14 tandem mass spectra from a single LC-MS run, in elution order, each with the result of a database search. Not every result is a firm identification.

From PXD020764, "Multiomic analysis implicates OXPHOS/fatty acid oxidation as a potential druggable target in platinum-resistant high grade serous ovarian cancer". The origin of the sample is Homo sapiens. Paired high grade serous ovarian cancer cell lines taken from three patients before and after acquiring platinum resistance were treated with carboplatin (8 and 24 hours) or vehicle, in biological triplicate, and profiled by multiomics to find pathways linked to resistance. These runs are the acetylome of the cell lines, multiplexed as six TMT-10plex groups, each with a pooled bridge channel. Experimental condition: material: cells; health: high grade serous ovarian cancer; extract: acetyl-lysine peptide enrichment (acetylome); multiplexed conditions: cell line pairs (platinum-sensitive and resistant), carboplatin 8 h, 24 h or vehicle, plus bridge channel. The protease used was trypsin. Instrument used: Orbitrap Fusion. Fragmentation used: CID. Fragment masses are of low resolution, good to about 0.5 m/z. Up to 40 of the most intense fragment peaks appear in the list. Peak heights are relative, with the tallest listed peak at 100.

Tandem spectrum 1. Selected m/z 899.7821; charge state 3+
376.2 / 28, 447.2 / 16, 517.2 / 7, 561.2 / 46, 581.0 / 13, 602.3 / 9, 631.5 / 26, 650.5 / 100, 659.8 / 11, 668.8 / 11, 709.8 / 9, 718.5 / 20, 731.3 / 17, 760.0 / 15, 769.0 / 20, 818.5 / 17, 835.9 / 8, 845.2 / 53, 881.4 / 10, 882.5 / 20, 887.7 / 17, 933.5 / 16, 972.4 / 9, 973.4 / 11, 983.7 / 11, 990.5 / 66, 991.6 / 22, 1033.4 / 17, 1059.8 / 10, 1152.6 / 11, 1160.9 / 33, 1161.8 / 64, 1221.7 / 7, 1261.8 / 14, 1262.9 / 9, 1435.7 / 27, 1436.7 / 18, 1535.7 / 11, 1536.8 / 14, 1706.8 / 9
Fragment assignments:
972.4 → y10
1160.9 → y12
581.0 → y12^2+
659.8 → y14^2+
561.2 → b3
990.5 → b8
1535.7 → b15
1059.8 → y11 or y24-NH3^2+
991.6 → b8 M+1
Matches:
* (+229.16)-EDSASASLSSAAATGTSTSTPAAPTAR as its M+2 isotope [60%]
* something unlisted [40%]

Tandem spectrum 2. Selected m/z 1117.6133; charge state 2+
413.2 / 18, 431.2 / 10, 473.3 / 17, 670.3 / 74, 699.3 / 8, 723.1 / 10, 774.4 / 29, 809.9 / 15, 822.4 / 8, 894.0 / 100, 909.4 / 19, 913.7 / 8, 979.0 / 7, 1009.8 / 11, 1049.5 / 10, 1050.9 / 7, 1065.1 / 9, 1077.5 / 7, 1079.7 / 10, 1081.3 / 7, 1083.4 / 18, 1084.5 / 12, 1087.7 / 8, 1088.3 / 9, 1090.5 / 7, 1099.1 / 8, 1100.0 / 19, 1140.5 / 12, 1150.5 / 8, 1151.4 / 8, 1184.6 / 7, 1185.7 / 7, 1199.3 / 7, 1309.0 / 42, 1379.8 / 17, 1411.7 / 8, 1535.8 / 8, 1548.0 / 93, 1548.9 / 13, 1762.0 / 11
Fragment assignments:
473.3 → y2
699.3 → y4
1083.4 → y8
1184.6 → y9
1411.7 → y11
723.1 → b5
822.4 → b6
1049.5 → b8
1150.5 → b9
1084.5 → y8 M+1
Matches:
* (+229.16)-TSSAFVGK(+42.01)TPEASPEPK(+229.16) as its M+1 isotope [80%]
* something unlisted [20%]

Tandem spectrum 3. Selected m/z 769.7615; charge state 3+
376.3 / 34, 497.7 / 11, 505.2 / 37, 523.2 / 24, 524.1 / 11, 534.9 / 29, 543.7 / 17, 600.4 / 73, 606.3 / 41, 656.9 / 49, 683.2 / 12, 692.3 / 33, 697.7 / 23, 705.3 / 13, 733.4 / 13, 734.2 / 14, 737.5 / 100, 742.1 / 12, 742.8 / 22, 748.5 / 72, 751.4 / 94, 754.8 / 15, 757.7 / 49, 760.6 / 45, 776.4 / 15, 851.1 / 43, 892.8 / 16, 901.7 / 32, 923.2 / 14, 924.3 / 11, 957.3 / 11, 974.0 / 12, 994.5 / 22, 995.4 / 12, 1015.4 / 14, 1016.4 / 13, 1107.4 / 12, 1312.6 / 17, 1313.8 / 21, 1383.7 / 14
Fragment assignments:
376.3 → y1
994.5 → y7
600.4 → b8^2+
1312.6 → b9
656.9 → b9^2+
1383.7 → b10
692.3 → b10^2+
757.7 → b11^2+
683.2 → b10-H2O^2+
995.4 → y7 M+1
Matches:
* (+229.16)-FYMMQGIVIAMTTITK(+229.16) as its M+1 isotope [65%]
* something unlisted [35%]

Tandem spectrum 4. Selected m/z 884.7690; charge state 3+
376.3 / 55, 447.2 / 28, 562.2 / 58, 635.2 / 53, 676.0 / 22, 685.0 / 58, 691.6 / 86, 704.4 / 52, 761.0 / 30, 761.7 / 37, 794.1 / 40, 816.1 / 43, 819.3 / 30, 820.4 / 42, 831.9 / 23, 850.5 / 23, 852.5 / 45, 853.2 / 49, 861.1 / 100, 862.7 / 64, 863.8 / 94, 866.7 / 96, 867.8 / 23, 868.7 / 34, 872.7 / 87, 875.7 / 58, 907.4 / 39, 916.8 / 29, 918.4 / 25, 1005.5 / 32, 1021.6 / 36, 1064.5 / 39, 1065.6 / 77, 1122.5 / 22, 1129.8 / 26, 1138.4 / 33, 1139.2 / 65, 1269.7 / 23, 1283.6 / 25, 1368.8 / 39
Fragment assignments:
376.3 → y1
447.2 → y2
562.2 → y3
691.6 → y4
820.4 → y5
907.4 → y6
1021.6 → y7
1283.6 → y9
794.1 → y12^2+
918.4 → b7
1065.6 → b8
1122.5 → b9
1269.7 → b10
635.2 → b10^2+
1368.8 → b11
685.0 → b11^2+
816.1 → b13^2+
916.8 → b15^2+
1138.4 → b19^2+
676.0 → b11-H2O^2+
1129.8 → b19-H2O^2+
Matches:
* (+229.16)-ETGSSK(+42.01)GFGFVDFNSEEDAK(+229.16) as its M+1 isotope [99%]
Molecular formula: C111[13C]8H177N25[15N]2O41
Bonds covered: 12 of 19
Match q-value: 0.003
Residues whose order the peaks leave open: E1-G7, D12-F13

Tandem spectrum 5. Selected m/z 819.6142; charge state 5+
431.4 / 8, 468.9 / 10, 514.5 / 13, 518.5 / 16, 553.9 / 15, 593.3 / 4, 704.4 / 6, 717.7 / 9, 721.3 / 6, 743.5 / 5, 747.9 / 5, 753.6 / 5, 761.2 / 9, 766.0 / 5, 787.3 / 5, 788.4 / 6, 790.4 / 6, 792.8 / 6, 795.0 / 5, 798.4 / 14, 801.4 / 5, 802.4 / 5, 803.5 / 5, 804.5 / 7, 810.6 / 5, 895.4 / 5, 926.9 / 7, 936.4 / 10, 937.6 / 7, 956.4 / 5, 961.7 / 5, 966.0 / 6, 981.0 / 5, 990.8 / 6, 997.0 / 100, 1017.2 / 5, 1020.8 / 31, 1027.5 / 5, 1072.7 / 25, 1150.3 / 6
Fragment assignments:
802.4 → y7
1027.5 → y9
514.5 → y9^2+
961.7 → y18^2+
997.0 → y19^2+
1072.7 → y30^3+
593.3 → b3
721.3 → b4
936.4 → b7
468.9 → b7^2+
518.5 → b8^2+
553.9 → b9^2+
704.4 → b4-NH3
790.4 → b5-H2O
937.6 → b7 M+1
Matches:
* (+229.16)-SLYQSAGVAPESFEYIEAHGTGTK(+42.01)VGDPQELNGITR as its M+1 isotope [90%]
Molecular formula: C177[13C]4H279N46[15N]O61
Bonds covered: 10 of 35
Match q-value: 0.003
Residues whose order the peaks leave open: S1-Y3, S5-A6, P10-E17, H19-D27, P28-Q29, E30-R36

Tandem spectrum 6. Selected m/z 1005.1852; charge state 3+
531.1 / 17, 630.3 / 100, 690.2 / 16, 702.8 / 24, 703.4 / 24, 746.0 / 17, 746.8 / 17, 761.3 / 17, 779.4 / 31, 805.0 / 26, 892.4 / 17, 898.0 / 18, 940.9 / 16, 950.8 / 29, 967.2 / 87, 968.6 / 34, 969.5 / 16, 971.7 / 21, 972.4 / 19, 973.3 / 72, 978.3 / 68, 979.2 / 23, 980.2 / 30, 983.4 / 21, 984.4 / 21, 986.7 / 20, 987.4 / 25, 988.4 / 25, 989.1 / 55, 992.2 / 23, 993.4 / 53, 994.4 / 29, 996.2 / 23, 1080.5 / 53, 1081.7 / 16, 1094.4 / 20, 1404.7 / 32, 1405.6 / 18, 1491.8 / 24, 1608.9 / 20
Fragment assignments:
993.4 → y8
1080.5 → y9
1404.7 → y12
702.8 → y12^2+
1491.8 → y13
531.1 → b3
630.3 → b4
761.3 → b13^2+
1608.9 → b14
805.0 → b14^2+
967.2 → b17^2+
972.4 → y17-H2O^2+
994.4 → y8 M+1
1081.7 → y9 M+1
1405.6 → y12 M+1
Matches:
* (+229.16)-ETAVPGPLGIEDISPNLSPDDK(+42.01)SFSR as its M+1 isotope [90%]
Molecular formula: C129[13C]4H211N32[15N]O46
Bonds covered: 6 of 25
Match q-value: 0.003
Residues whose order the peaks leave open: E1-A3, P5-I13, P15-L17, P19-R26

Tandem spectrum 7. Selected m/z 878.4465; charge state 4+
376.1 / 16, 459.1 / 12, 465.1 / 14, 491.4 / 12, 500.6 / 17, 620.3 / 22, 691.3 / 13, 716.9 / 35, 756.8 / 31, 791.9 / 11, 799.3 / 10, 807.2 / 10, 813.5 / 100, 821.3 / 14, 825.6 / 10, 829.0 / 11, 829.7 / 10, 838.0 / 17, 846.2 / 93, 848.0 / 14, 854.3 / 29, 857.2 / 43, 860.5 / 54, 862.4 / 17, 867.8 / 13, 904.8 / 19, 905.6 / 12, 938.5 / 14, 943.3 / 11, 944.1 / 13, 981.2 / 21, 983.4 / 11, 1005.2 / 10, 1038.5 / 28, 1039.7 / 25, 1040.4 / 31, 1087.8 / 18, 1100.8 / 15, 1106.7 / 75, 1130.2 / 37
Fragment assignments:
376.1 → y1
491.4 → y2
620.3 → y3
691.3 → y4
716.9 → y11^2+
944.1 → y15^2+
756.8 → b11^2+
983.4 → b15^2+
1040.4 → b16^2+
821.3 → y5-NH3
Matches:
* (+229.16)-SHC(+57.02)IAEVEK(+42.01)DAIPEN(+0.98)LPPLTADFAEDK(+229.16) [85%]
* something unlisted [15%]
Molecular formula: C149[13C]8H246N34[15N]2O52S
Bonds covered: 8 of 26
Residues whose order the peaks leave open: S1-A11, P13-N15, P17-F23

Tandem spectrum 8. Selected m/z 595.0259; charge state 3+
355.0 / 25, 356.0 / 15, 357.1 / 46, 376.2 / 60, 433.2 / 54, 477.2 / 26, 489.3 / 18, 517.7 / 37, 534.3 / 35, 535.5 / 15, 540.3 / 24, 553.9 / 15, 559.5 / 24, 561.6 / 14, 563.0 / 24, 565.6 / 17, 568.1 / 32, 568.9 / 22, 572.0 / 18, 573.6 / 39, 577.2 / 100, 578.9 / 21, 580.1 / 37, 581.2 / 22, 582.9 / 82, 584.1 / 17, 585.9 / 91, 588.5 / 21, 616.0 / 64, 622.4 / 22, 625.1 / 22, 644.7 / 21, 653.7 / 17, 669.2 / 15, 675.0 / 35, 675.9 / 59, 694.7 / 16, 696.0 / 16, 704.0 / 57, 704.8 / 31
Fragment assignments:
376.2 → y1
433.2 → y2
534.3 → y3
582.9 → y8^2+
517.7 → b6^2+
625.1 → b8^2+
477.2 → a2
535.5 → y3 M+1
Matches:
* (+229.16)-M(+15.99)QIFVK(+42.01)TLTGK(+229.16) as its M+1 isotope [90%]
Molecular formula: C76[13C]8H142N16[15N]2O21S
Bonds covered: 5 of 10
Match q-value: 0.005
Residues whose order the peaks leave open: M1-I3, F4-K6, T7-L8

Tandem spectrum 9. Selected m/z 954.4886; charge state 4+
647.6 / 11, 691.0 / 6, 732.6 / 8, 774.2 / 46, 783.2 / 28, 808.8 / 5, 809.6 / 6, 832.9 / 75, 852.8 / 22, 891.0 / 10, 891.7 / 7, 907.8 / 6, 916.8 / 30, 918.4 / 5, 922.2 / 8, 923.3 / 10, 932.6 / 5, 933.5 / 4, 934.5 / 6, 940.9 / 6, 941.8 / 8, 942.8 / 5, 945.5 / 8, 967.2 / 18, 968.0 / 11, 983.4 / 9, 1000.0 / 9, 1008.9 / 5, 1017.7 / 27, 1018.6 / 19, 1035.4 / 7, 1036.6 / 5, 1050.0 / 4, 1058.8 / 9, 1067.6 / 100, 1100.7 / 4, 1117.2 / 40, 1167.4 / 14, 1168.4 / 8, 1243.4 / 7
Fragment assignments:
852.8 → y16^2+
916.8 → y17^2+
967.2 → y18^2+
1017.7 → y19^2+
1167.4 → y22^2+
1035.4 → b6
647.6 → b8^2+
891.0 → b13^2+
1100.7 → y9-H2O
1036.6 → b6 M+1
Matches:
* (+229.16)-YWSQQIEESTTVVTTQSAEVGAAETTLTELRR as its M+1 isotope [60%]
* (+229.16)-YWSQQIEESTTVVTTQ(+0.98)SAEVGAAETTLTELRR [15%]
* something unlisted [25%]
The extra dalton could be deamidation or an isotope peak.

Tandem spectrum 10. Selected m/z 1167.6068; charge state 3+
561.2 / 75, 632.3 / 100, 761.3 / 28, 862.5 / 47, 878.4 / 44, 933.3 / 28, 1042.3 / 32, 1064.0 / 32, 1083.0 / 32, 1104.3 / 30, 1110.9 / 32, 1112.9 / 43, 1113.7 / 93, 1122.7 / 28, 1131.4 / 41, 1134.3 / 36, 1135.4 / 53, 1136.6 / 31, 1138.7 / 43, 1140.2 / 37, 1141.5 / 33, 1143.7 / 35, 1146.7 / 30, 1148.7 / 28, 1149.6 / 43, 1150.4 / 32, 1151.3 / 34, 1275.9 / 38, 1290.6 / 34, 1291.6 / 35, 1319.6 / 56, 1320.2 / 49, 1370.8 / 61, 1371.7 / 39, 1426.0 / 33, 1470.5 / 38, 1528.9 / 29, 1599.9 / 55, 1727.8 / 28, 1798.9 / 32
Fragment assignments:
561.2 → y3
632.3 → y4
761.3 → y5
862.5 → y6
933.3 → y7
1275.9 → y10
1370.8 → b11
1528.9 → b13
1599.9 → b14
1727.8 → b16
1798.9 → b17
1112.9 → b21^2+
1319.6 → b25^2+
1470.5 → b28^2+
1104.3 → b21-H2O^2+
1371.7 → b11 M+1
Matches:
* (+229.16)-QQVEGTAQEAVSAAGAAAQQVVDQATEAGQK(+229.16) as its M+1 isotope [80%]
* something unlisted [20%]

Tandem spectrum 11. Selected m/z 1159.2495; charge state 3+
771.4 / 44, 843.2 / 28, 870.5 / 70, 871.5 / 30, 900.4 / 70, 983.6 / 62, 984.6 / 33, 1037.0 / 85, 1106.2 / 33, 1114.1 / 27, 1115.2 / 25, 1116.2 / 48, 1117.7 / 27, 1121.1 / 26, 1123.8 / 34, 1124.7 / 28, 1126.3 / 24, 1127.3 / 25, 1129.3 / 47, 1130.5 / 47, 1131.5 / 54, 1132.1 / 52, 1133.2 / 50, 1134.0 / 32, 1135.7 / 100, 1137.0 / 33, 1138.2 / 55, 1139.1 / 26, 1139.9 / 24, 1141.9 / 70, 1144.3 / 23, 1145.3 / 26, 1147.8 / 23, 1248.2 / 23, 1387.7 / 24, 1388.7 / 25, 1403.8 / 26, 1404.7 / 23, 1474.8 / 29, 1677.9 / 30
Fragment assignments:
1387.7 → y12
1474.8 → y13
843.2 → y15^2+
900.4 → y16^2+
1037.0 → y19^2+
1144.3 → y21^2+
771.4 → b5
870.5 → b6
983.6 → b7
1130.5 → b8
1403.8 → b11
871.5 → b6 M+1
984.6 → b7 M+1
1388.7 → y12 M+1
1404.7 → b11 M+1
Matches:
* (+229.16)-DEIALVLFGTDGTDNPLSGGDQYQNITVHR as its M+1 isotope [60%]
* (+229.16)-DEIALVLFGTDGTDN(+0.98)PLSGGDQYQNITVHR [10%]
* (+229.16)-DEIALVLFGTDGTDNPLSGGDQYQN(+0.98)ITVHR [5%]
* something unlisted [25%]

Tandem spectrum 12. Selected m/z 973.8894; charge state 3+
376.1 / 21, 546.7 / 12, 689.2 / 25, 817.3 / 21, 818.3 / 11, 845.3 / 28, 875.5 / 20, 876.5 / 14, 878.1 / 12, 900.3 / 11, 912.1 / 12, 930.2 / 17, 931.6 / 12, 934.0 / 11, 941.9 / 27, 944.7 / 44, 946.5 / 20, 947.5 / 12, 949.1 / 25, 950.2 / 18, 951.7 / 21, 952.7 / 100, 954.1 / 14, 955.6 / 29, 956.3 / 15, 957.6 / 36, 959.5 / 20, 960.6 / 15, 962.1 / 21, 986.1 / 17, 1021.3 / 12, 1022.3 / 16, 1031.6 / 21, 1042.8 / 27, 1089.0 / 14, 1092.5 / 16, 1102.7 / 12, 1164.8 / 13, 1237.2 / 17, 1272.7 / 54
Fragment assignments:
376.1 → y1
689.2 → y4
817.3 → y5
930.2 → y6
1031.6 → y7
1102.7 → y8
878.1 → y13^2+
1092.5 → b8
546.7 → b8^2+
845.3 → b13^2+
944.7 → b15^2+
1272.7 → b21^2+
986.1 → b16-H2O^2+
818.3 → y5 M+1
Matches:
* (+229.16)-QPLVAK(+42.01)LAAYAQYQATLQNQAK(+229.16) as its M+1 isotope [95%]
Molecular formula: C127[13C]8H218N32[15N]2O37
Bonds covered: 9 of 21
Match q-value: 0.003
Residues whose order the peaks leave open: Q1-A8, Y10-Y13, N19-A21

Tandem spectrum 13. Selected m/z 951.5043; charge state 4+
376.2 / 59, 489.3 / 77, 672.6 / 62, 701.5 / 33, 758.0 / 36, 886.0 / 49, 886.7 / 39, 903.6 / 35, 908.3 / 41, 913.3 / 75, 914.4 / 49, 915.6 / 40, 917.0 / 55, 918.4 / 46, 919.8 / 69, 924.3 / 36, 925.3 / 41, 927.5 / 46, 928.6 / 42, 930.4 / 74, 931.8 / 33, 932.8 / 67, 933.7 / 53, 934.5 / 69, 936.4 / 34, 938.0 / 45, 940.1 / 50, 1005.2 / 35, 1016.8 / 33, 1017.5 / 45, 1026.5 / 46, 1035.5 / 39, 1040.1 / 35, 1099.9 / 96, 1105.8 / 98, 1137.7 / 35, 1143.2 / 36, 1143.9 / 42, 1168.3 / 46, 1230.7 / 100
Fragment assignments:
376.2 → y1
489.3 → y2
1016.8 → y17^2+
913.3 → b8
1026.5 → b9
886.0 → b16^2+
Matches:
* (+229.16)-LAGGNDVGIFVAGIQEGTSAEQEGLQEGDQILK(+229.16) as its M+1 isotope [55%]
* something unlisted [45%]

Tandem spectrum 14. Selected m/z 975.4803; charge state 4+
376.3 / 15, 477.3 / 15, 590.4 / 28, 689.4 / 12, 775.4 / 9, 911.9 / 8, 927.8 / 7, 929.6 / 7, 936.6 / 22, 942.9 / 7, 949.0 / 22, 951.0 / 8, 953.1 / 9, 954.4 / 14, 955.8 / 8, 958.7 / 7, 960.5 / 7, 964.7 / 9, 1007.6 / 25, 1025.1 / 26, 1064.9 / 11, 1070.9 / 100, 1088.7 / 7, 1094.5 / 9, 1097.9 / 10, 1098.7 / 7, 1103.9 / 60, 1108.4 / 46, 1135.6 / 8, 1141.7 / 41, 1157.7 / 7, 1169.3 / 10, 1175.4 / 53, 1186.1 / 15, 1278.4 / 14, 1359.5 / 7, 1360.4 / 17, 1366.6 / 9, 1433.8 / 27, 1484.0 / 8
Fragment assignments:
376.3 → y1
477.3 → y2
590.4 → y3
689.4 → y4
1366.6 → y20^2+
1064.9 → y24^3+
1108.4 → b17^2+
1278.4 → b20^2+
1360.4 → b21^2+
1433.8 → b22^2+
1484.0 → y22^2+ or b23^2+
Matches:
* (+229.16)-FSDAGQ(+0.98)PM(+15.99)SFVLEFHFEPNEYFTNEVLTK(+229.16) [55%]
* (+229.16)-FSDAGQPM(+15.99)SFVLEFHFEPN(+0.98)EYFTNEVLTK(+229.16) [10%]
* something unlisted [35%]
These differ only in where the modification sits.